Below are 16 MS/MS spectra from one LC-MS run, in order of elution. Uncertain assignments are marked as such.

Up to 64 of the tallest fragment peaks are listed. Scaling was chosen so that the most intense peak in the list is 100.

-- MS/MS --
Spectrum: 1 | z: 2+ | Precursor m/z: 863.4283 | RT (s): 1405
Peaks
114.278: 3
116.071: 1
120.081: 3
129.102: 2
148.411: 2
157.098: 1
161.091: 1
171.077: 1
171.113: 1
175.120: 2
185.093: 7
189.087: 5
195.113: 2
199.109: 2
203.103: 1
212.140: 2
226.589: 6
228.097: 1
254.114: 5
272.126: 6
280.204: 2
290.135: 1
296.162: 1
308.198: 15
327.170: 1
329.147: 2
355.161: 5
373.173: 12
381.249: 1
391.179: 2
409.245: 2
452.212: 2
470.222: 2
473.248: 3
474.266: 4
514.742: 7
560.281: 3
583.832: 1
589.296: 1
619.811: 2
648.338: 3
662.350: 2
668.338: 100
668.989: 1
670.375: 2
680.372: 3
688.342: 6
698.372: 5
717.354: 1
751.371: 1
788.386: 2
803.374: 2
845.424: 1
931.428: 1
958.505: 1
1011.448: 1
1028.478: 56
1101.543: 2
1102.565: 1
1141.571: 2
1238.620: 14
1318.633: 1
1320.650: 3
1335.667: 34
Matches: {"TSTTPPIPQDQSPNSR": "very strong, 99%"}
Modified residues: none | Calculated monoisotopic mass: 1724.8329 Da | Intensity explained: 82% | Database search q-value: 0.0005
Identified fragments:
| m/z | ion |
|---|---|
| 157.098 | int(SP-CO) |
| 161.091 | a2 |
| 171.077 | b2-H2O |
| 171.113 | int(TP-CO) |
| 175.120 | y1 |
| 185.093 | int(SP) |
| 189.087 | b2 |
| 195.113 | int(PP) |
| 199.109 | int(TP) |
| 203.103 | int(TT) |
| 272.126 | b3-H2O |
| 290.135 | b3 |
| 296.162 | int(TPP) |
| 308.198 | int(PPI) |
| 373.173 | b4-H2O |
| 391.179 | b4 |
| 409.245 | int(TPPI) |
| 470.222 | b5-H2O |
| 473.248 | y4 |
| 514.742 | y9++ |
| 560.281 | y5 |
| 619.811 | y11++ |
| 648.338 | int(PPIPQD) |
| 668.338 | y12++ |
| 670.375 | a7 |
| 688.342 | y6 |
| 698.372 | b7 |
| 803.374 | y7 |
| 931.428 | y8 |
| 1011.448 | y9-NH3 |
| 1028.478 | y9 |
| 1141.571 | y10 |
| 1238.620 | y11 |
| 1318.633 | y12-NH3 |
| 1335.667 | y12 |

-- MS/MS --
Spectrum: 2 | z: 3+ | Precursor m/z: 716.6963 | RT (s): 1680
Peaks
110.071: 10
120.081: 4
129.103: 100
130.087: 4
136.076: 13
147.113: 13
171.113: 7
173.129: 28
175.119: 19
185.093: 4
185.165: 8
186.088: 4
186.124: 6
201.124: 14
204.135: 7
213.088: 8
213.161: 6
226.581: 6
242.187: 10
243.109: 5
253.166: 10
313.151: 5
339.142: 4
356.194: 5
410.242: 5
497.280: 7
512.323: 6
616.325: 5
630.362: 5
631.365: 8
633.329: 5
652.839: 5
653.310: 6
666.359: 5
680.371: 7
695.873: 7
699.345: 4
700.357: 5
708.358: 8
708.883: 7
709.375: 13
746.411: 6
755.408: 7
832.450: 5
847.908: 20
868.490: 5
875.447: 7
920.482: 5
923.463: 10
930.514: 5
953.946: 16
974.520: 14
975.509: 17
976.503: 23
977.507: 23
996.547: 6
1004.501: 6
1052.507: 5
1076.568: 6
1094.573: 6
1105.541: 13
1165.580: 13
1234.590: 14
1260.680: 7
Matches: {"M[+15.9949]YKNYPELLKALENMFK": "very weak, 30%", "QLVKNYPMRSSDESVTHR selected as M+1": "very weak, 20%", "VAVRC[+57.0215]AVAMGEEGDMVVVAGK": "very weak, 15%", "something unlisted": "very weak, 35%"}
Identified fragments for the leading candidate:
| m/z | ion |
|---|---|
| 120.081 | immonium F |
| 129.103 | y1-H2O |
| 130.087 | y1-NH3 |
| 136.076 | immonium Y |
| 147.113 | y1 |
| 1076.568 | y9-NH3 |

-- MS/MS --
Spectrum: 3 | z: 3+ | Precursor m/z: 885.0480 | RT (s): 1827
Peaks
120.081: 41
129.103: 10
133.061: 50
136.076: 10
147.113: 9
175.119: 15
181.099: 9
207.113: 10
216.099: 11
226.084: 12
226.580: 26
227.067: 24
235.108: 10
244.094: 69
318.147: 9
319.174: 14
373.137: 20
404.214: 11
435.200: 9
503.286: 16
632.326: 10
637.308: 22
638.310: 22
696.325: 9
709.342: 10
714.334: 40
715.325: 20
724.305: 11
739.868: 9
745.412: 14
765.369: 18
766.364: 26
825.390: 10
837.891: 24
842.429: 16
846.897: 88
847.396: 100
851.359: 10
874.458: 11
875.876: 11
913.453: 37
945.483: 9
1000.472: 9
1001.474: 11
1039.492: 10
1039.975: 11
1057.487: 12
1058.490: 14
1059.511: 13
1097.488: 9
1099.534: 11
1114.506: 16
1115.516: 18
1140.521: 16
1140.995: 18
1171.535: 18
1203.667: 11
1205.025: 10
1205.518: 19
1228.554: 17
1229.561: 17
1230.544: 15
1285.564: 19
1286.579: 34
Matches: {"DQESDTSN[+0.9840]FHDSETNAELEVQEK": "weak, 45%", "DQESDTSNFHDSETN[+0.9840]AELEVQEK": "weak, 40%", "DQESDTSNFHDSETNAELEVQEK selected as M+1": "very weak, 5%"}
Identified fragments for the leading candidate:
| m/z | ion |
|---|---|
| 120.081 | immonium F |
| 129.103 | y1-H2O |
| 147.113 | y1 |
| 216.099 | a2 |
| 226.084 | b2-H2O |
| 227.067 | b2-NH3 |
| 244.094 | b2 |
| 373.137 | b3 |
| 404.214 | y3 |
| 503.286 | y4 |
| 632.326 | y5 |
| 745.412 | y6 |
| 874.458 | y7 |
| 945.483 | y8 |
| 1039.975 | y18++ |
| 1097.488 | y19++ |
| 1140.995 | y20++ |
| 1205.518 | y21++ |

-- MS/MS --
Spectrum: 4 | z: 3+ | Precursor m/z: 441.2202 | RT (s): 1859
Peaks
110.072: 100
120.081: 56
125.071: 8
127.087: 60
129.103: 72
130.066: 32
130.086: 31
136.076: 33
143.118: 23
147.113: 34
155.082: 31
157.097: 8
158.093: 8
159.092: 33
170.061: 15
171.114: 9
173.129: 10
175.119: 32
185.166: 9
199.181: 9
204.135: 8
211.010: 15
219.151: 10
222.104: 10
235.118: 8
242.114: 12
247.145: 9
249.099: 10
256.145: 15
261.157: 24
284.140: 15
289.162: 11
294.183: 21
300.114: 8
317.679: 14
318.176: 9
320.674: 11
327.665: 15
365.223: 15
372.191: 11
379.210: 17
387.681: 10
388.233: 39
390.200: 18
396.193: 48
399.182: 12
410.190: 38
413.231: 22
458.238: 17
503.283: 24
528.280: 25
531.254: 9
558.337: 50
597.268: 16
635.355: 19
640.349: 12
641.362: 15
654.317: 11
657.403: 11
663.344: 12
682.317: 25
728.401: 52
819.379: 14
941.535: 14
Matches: {"C[+39.9949]RVPWHIEGGK": "moderate, 75%", "something unlisted": "very weak, 25%"}
Identified fragments:
| m/z | ion |
|---|---|
| 110.072 | immonium H |
| 129.103 | y1-H2O |
| 130.086 | y1-NH3 |
| 147.113 | y1 |
| 159.092 | immonium W |
| 204.135 | y2 |
| 261.157 | y3 |
| 300.114 | b2 |
| 320.674 | y6++ |
| 372.191 | y4-H2O |
| 390.200 | y4 |
| 399.182 | b3 |
| 410.190 | b6++ |
| 503.283 | y5 |
| 531.254 | b8++ |
| 640.349 | y6 |
| 654.317 | a5 |
| 682.317 | b5 |
| 819.379 | b6 |

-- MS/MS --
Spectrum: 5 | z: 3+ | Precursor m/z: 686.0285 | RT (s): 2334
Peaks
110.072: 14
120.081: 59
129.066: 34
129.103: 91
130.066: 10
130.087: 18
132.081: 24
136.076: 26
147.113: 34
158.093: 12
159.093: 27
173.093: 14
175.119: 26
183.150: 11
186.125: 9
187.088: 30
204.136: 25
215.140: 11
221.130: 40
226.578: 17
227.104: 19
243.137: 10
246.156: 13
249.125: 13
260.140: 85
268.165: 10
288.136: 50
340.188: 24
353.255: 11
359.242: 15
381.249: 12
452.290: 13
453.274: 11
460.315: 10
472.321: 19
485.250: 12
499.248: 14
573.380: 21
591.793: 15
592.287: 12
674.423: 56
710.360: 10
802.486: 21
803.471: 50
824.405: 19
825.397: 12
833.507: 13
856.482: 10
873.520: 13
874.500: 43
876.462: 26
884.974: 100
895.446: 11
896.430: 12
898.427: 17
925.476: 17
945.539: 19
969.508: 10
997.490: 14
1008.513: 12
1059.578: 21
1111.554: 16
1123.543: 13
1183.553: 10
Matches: {"TWGGRPENVNAAQ[+0.9840]TTLLAR": "strong, 85%", "TWGGRPENVN[+0.9840]AAQTTLLAR": "very weak, 10%"}
Modified residues: deamidation on Q13 | Calculated monoisotopic mass: 2055.0498 Da | Intensity explained: 47% | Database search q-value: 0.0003
Identified fragments for the leading candidate:
| m/z | ion |
|---|---|
| 158.093 | y1-NH3 |
| 159.093 | immonium W |
| 175.119 | y1 |
| 215.140 | int(TL) |
| 227.104 | int(PE) |
| 246.156 | y2 |
| 260.140 | a2 |
| 288.136 | b2 |
| 359.242 | y3 |
| 472.321 | y4 |
| 499.248 | b9++ |
| 573.380 | y5 |
| 591.793 | b11++ |
| 674.423 | y6 |
| 803.471 | y7 |
| 856.482 | y8-H2O |
| 874.500 | y8 |
| 876.462 | y17-NH3++ |
| 884.974 | y17++ |
| 898.427 | b8 |
| 945.539 | y9 |
| 969.508 | y18-NH3++ |
| 997.490 | b9 |
| 1059.578 | y10 |

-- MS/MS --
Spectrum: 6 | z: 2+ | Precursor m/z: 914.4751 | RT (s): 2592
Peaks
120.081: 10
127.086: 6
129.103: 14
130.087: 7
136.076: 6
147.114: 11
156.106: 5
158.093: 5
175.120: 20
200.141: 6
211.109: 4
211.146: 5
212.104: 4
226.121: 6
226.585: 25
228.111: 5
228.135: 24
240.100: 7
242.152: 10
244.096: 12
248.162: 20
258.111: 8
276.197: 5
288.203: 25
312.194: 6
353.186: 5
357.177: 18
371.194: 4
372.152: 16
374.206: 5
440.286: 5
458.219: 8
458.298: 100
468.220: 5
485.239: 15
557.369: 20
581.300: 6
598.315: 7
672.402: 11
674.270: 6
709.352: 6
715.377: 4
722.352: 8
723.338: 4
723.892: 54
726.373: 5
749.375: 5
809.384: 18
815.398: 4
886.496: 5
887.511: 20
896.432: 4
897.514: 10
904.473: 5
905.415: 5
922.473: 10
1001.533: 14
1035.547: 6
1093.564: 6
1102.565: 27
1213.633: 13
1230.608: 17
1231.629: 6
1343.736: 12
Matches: {"INEQLQTDDVDVPLTK": "very strong, 99%"}
Modified residues: none | Calculated monoisotopic mass: 1826.9262 Da | Intensity explained: 55% | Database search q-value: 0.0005
Identified fragments:
| m/z | ion |
|---|---|
| 129.103 | y1-H2O |
| 130.087 | y1-NH3 |
| 147.114 | y1 |
| 200.141 | a2 |
| 211.109 | b2-NH3 |
| 211.146 | int(PL) |
| 228.135 | b2 |
| 240.100 | int(EQ-H2O) |
| 242.152 | int(QL) |
| 244.096 | int(NE) |
| 248.162 | y2 |
| 258.111 | int(EQ) |
| 312.194 | int(PLT) |
| 353.186 | int(EQL-H2O) |
| 357.177 | b3 |
| 371.194 | int(EQL) |
| 372.152 | int(NEQ) |
| 440.286 | y4-H2O |
| 458.298 | y4 |
| 485.239 | b4 |
| 557.369 | y5 |
| 581.300 | b5-NH3 |
| 598.315 | b5 |
| 672.402 | y6 |
| 709.352 | b6-NH3 |
| 726.373 | b6 |
| 886.496 | y8 |
| 1001.533 | y9 |
| 1102.565 | y10 |
| 1230.608 | y11 |

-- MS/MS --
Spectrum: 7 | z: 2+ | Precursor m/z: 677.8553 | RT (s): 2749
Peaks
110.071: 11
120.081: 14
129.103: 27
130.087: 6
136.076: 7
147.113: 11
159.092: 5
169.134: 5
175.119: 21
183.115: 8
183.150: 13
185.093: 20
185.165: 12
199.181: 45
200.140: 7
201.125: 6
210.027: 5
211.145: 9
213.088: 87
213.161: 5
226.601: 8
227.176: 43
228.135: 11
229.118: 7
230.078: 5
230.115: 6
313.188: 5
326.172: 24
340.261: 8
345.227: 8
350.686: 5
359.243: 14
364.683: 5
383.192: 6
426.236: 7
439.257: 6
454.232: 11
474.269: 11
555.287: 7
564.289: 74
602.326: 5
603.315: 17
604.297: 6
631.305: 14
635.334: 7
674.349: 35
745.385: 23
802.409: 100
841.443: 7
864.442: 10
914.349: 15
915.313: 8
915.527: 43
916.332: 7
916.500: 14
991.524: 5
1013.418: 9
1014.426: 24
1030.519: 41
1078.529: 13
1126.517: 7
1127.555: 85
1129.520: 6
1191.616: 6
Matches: {"AGVPDLGAAQ[+0.9840]DLAR": "very strong, 98%"}
Modified residues: deamidation on Q10 | Calculated monoisotopic mass: 1353.6888 Da | Intensity explained: 48% | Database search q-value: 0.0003
Identified fragments:
| m/z | ion |
|---|---|
| 175.119 | y1 |
| 185.093 | int(PD-CO) |
| 200.140 | a3 |
| 201.125 | int(DL-CO) |
| 213.088 | int(PD) |
| 228.135 | b3 |
| 229.118 | int(DL) |
| 313.188 | int(LGAA) |
| 326.172 | int(PDL) |
| 359.243 | y3 |
| 364.683 | y7-NH3++ |
| 383.192 | int(PDLG) |
| 454.232 | int(PDLGA) |
| 474.269 | y4 |
| 555.287 | y11-H2O++ |
| 564.289 | y11++ |
| 603.315 | y5 |
| 674.349 | y6 |
| 745.385 | y7 |
| 802.409 | y8 |
| 1030.519 | y10 |

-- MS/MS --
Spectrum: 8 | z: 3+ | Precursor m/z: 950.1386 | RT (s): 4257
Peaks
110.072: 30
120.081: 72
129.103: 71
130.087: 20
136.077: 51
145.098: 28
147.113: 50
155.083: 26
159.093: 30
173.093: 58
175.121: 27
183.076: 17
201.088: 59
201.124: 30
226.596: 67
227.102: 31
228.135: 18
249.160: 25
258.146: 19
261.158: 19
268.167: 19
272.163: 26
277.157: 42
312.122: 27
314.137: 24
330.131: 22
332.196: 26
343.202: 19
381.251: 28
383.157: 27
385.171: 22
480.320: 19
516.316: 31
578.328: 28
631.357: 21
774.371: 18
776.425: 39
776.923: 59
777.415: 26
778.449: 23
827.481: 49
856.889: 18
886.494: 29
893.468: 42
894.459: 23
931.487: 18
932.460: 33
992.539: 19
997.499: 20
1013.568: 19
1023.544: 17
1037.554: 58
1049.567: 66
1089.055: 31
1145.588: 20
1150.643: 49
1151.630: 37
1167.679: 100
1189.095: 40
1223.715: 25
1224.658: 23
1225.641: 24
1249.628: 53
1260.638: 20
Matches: {"EAEAASLAEDAQQ[+0.9840]KADAVGVTVDGLFNK": "weak, 45%", "EAEAASLAEDAQ[+0.9840]QKADAVGVTVDGLFNK": "weak, 40%", "something unlisted": "very weak, 15%"}
Identified fragments for the leading candidate:
| m/z | ion |
|---|---|
| 120.081 | immonium F |
| 129.103 | y1-H2O |
| 130.087 | y1-NH3 |
| 147.113 | y1 |
| 173.093 | a2 |
| 183.076 | b2-H2O |
| 201.088 | b2 |
| 228.135 | int(AVG) |
| 258.146 | int(GVT) |
| 261.158 | y2 |
| 272.163 | int(ASL) |
| 312.122 | b3-H2O |
| 330.131 | b3 |
| 343.202 | int(AASL) |
| 383.157 | b4-H2O |
| 578.328 | y5 |
| 893.468 | y8 |
| 931.487 | y18++ |
| 992.539 | y9 |
| 1049.567 | y10 |
| 1089.055 | y21++ |
| 1145.588 | y22++ |
| 1189.095 | y23++ |

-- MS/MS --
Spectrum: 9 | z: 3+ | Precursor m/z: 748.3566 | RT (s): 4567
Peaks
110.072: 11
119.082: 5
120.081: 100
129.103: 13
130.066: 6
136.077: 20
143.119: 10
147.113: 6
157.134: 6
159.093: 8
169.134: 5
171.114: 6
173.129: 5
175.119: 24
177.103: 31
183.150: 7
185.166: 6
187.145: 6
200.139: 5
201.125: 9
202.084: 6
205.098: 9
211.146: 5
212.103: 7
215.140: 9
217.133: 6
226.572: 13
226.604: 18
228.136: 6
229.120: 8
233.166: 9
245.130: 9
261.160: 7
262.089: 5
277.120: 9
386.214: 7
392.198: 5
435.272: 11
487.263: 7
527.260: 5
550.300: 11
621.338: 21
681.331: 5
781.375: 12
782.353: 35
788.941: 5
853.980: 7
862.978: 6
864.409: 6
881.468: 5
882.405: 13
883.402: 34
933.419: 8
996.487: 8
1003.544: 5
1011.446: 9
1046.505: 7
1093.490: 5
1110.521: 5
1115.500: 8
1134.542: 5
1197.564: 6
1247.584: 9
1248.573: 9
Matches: {"GFFEVTHDISN[+0.9840]LTC[+57.0215]ADFLR": "weak, 50%", "something unlisted": "weak, 50%"}
Identified fragments:
| m/z | ion |
|---|---|
| 110.072 | immonium H |
| 120.081 | immonium F |
| 173.129 | int(VT-CO) |
| 175.119 | y1 |
| 177.103 | a2 |
| 187.145 | int(LT-CO) |
| 201.125 | int(VT) |
| 205.098 | b2 |
| 215.140 | int(LT) |
| 229.120 | int(EV) |
| 233.166 | int(FL-CO) |
| 261.160 | int(FL) |
| 262.089 | int(TC[+57.0215]) |
| 277.120 | int(FE) |
| 435.272 | y3 |
| 550.300 | y4 |
| 621.338 | y5 |
| 681.331 | b6 |
| 781.375 | y6 |
| 864.409 | y7-H2O |
| 882.405 | y7 |
| 933.419 | b8 |
| 1046.505 | b9 |
| 1093.490 | y9-NH3 |
| 1110.521 | y9 |
| 1115.500 | b10-H2O |
| 1197.564 | y10 |
| 1248.573 | b11 |

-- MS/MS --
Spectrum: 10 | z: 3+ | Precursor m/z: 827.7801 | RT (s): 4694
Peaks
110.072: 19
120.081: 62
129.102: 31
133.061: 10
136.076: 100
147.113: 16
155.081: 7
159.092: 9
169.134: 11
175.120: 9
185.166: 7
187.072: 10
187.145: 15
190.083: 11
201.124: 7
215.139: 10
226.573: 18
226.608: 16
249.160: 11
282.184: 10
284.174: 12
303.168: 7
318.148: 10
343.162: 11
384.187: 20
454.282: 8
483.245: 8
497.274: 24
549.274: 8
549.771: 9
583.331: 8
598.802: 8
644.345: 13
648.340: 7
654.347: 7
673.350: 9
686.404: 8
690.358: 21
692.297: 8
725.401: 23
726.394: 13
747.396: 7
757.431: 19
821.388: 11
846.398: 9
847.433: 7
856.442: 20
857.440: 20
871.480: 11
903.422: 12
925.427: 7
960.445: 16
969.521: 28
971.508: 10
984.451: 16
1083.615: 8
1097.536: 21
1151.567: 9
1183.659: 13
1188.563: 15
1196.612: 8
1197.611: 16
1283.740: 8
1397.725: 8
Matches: {"KASGFSNEYIVVTILMAAEGIHK selected as M+3": "very strong, 99%"}
Modified residues: none | Calculated monoisotopic mass: 2477.2988 Da | Intensity explained: 57% | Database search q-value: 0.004
Identified fragments:
| m/z | ion |
|---|---|
| 110.072 | immonium H |
| 120.081 | immonium F |
| 129.102 | y1-H2O |
| 136.076 | immonium Y |
| 147.113 | y1 |
| 187.072 | int(EG) |
| 187.145 | int(TI-CO) |
| 201.124 | int(VT) |
| 215.139 | int(TI) |
| 284.174 | y2 |
| 454.282 | y4 |
| 549.274 | b10++ |
| 549.771 | b10++ M+1 |
| 583.331 | y5 |
| 598.802 | b11++ |
| 648.340 | b12++ |
| 690.358 | b13-NH3++ |
| 725.401 | y7 |
| 821.388 | b8 |
| 856.442 | y8 |
| 857.440 | y8 M+1 |
| 969.521 | y9 |
| 984.451 | b9 |
| 1097.536 | b10 |
| 1183.659 | y11 |
| 1196.612 | b11 |
| 1197.611 | b11 M+1 |

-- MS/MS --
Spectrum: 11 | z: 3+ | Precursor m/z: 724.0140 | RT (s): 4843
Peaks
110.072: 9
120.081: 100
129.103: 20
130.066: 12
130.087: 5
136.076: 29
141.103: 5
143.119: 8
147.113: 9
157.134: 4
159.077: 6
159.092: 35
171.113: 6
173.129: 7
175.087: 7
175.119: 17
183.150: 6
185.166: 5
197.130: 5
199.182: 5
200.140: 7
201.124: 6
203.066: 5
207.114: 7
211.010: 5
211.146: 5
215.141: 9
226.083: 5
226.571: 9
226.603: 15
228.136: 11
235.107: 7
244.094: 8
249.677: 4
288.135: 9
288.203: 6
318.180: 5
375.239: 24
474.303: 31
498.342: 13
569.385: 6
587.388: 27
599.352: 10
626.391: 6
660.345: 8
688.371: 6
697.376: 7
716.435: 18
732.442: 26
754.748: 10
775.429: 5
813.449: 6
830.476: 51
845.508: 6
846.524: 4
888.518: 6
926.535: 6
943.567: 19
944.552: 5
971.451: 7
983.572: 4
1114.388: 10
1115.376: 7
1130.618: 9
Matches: {"ASFSDSDSDSDLLNELVSLR": "very strong, 99%"}
Modified residues: none | Calculated monoisotopic mass: 2169.0073 Da | Intensity explained: 52% | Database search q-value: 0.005
Identified fragments:
| m/z | ion |
|---|---|
| 120.081 | immonium F |
| 159.077 | b2 |
| 173.129 | int(SL-CO) |
| 175.119 | y1 |
| 200.140 | int(LN-CO) |
| 201.124 | int(SL) |
| 203.066 | int(SD) |
| 207.114 | int(SF-CO) |
| 226.083 | int(NE-H2O) |
| 228.136 | int(LN) |
| 235.107 | int(SF) |
| 244.094 | int(NE) |
| 288.135 | b3-H2O |
| 288.203 | y2 |
| 375.239 | y3 |
| 474.303 | y4 |
| 569.385 | y5-H2O |
| 587.388 | y5 |
| 716.435 | y6 |
| 813.449 | y7-NH3 |
| 830.476 | y7 |
| 926.535 | y8-NH3 |
| 943.567 | y8 |
| 1114.388 | b11 |

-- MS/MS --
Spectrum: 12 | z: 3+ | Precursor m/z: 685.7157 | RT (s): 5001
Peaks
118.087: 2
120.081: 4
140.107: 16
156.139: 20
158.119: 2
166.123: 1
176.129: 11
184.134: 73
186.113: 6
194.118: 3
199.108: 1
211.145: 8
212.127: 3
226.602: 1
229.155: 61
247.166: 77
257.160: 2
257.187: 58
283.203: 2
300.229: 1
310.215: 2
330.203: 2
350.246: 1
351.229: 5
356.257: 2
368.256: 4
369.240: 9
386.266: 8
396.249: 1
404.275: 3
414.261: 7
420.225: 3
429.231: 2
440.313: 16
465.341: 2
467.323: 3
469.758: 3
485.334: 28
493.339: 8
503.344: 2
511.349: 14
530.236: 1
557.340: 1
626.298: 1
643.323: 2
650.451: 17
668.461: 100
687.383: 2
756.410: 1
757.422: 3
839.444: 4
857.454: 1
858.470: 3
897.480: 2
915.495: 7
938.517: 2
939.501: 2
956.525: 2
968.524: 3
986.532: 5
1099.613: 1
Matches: {"PFGNNLLTVIAGTAERAPTL": "moderate, 80%", "PFGNNLLTVIAGTAERATPL": "very weak, 10%"}
Identified fragments for the leading candidate:
| m/z | ion |
|---|---|
| 120.081 | immonium F |
| 330.203 | y3 |
| 530.236 | b5 |
| 557.340 | y5 |
| 626.298 | b6-NH3 |
| 643.323 | b6 |
| 756.410 | b7 |
| 757.422 | y7 |
| 839.444 | b8-H2O |
| 857.454 | b8 |
| 858.470 | y8 |
| 897.480 | y9-H2O |
| 915.495 | y9 |
| 938.517 | b9-H2O |
| 939.501 | b9-NH3 |
| 956.525 | b9 |
| 968.524 | y10-H2O |
| 986.532 | y10 |
| 1099.613 | y11 |

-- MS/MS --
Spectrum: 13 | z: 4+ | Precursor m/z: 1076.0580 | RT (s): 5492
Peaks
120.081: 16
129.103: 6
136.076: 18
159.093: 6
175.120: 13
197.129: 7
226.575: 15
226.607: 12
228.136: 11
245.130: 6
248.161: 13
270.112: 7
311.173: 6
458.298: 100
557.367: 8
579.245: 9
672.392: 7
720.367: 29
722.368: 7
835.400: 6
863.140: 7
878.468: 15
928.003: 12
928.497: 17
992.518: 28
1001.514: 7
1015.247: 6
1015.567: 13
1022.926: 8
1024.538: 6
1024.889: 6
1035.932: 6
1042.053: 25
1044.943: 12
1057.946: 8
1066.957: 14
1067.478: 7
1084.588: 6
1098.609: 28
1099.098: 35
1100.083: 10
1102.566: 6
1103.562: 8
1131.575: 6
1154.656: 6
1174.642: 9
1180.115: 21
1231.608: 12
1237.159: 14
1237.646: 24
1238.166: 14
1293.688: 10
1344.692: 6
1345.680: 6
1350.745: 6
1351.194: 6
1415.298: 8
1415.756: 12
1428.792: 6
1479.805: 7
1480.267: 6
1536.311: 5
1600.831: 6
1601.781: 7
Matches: {"RAQEAVVNGRPFSETLVEVLYNINEQLQ[+0.9840]TDDVDVPLTK": "moderate, 70%", "RAQEAVVNGRPFSETLVEVLYNIN[+0.9840]EQLQTDDVDVPLTK": "very weak, 5%", "something unlisted": "very weak, 25%"}
Identified fragments for the leading candidate:
| m/z | ion |
|---|---|
| 120.081 | immonium F |
| 129.103 | y1-H2O |
| 136.076 | immonium Y |
| 197.129 | int(VP) |
| 228.136 | int(NI) |
| 245.130 | int(PF) |
| 248.161 | y2 |
| 458.298 | y4 |
| 557.367 | y5 |
| 672.392 | y6 |
| 878.468 | b16++ |
| 928.003 | b17++ |
| 928.497 | b17++ M+1 |
| 992.518 | b18++ |
| 1001.514 | y9 |
| 1042.053 | b19++ |
| 1098.609 | b20++ |
| 1102.566 | y10 |
| 1103.562 | y10 M+1 |
| 1180.115 | b21++ |
| 1231.608 | y11 |
| 1237.159 | b22++ |
| 1293.688 | b23++ |
| 1344.692 | y12 |
| 1601.781 | y14 |

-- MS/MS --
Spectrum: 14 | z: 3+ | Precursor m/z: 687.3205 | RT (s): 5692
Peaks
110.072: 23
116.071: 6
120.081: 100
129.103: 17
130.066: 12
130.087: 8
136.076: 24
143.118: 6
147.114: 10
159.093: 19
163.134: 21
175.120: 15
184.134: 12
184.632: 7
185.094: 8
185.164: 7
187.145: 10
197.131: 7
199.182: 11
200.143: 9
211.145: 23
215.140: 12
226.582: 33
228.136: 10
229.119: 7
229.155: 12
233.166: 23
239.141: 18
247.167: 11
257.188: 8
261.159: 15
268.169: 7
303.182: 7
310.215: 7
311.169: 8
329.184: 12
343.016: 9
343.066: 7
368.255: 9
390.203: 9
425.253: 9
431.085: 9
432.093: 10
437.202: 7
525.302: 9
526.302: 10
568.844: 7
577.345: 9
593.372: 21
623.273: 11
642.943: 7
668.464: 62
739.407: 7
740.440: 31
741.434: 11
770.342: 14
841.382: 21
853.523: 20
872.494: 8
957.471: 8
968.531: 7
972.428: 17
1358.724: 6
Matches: {"LFEIDPDGTVMAFADMMR selected as M+1": "strong, 90%"}
Modified residues: none | Calculated monoisotopic mass: 2057.9261 Da | Intensity explained: 26% | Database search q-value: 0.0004
Identified fragments:
| m/z | ion |
|---|---|
| 120.081 | immonium F |
| 175.120 | y1 |
| 233.166 | a2 |
| 261.159 | b2 |
| 390.203 | b3 |
| 437.202 | y3 |
| 623.273 | y5 |
| 770.342 | y6 |
| 841.382 | y7 |
| 972.428 | y8 |

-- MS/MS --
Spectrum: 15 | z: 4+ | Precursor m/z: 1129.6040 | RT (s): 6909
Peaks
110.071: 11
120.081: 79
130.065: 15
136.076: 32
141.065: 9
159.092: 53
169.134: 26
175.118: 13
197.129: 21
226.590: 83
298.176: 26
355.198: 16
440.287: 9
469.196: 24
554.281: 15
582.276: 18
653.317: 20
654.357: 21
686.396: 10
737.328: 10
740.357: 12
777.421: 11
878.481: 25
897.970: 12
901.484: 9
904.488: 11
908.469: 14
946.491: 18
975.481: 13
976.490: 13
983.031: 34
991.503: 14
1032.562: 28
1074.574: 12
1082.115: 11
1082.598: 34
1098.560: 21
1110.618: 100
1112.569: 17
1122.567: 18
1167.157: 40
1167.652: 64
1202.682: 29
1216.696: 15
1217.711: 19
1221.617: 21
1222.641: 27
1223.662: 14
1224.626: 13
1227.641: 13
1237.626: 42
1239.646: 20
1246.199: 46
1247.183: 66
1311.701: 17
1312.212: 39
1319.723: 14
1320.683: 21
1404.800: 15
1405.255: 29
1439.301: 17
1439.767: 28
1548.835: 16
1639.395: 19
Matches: {"WLHFFMLFVPVTGLWM[+15.9949]SALGVVGLALNLRAYDFVSQEIR selected as M+3": "weak, 40%", "WLHFFMLFVPVTGLW[+15.9949]MSALGVVGLALNLRAYDFVSQEIR selected as M+3": "very weak, 25%", "WLHFFM[+15.9949]LFVPVTGLWMSALGVVGLALNLRAYDFVSQEIR selected as M+3": "very weak, 15%", "something unlisted": "very weak, 20%"}
Identified fragments for the leading candidate:
| m/z | ion |
|---|---|
| 110.071 | immonium H |
| 120.081 | immonium F |
| 136.076 | immonium Y |
| 159.092 | immonium W |
| 175.118 | y1 |
| 298.176 | int(PVT) |
| 355.198 | int(PVTG) |
| 878.481 | y7 |
| 897.970 | y15++ |
| 975.481 | b7 |
| 976.490 | y8-NH3 |
| 983.031 | y17++ |
| 1032.562 | y18++ |
| 1082.115 | y19++ |
| 1110.618 | y20++ |
| 1122.567 | b8 |
| 1167.157 | y21++ |
| 1167.652 | y21++ M+1 |
| 1202.682 | y22++ |
| 1221.617 | b9 |
| 1246.199 | y23++ |
| 1319.723 | y24++ |

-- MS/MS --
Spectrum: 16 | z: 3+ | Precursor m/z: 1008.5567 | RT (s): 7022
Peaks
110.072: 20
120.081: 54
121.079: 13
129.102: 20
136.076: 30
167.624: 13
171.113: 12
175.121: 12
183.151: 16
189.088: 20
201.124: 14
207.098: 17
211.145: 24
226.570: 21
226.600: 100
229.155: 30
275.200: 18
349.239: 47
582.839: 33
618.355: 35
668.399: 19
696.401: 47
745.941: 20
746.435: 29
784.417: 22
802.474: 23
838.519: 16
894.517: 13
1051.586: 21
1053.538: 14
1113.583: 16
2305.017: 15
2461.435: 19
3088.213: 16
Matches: {"DEAVGKALPIGIAVGVLALAALYFYVNSTS selected as M+1": "weak, 60%", "DEAVGKALPIGIAVGVLALAALYFYVN[+0.9840]STS": "very weak, 30%"}
Identified fragments for the leading candidate:
| m/z | ion |
|---|---|
| 120.081 | immonium F |
| 136.076 | immonium Y |
| 189.088 | y2-H2O |
| 207.098 | y2 |
| 582.839 | b12++ |
| 618.355 | b13++ |
| 696.401 | b15++ |
| 745.941 | b16++ |
| 784.417 | b8 |
| 802.474 | b17++ |
| 894.517 | b19++ |
| 1051.586 | b11 |

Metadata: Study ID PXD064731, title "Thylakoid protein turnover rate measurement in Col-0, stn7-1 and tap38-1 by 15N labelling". The origin of the sample is Arabidopsis thaliana. Experimental condition: strain: Col-0; genotype: wild type; treatment: 15N metabolic labelling. Proteolysis was carried out with trypsin. Recorded with HCD fragmentation (instrument: Orbitrap Exploris 240).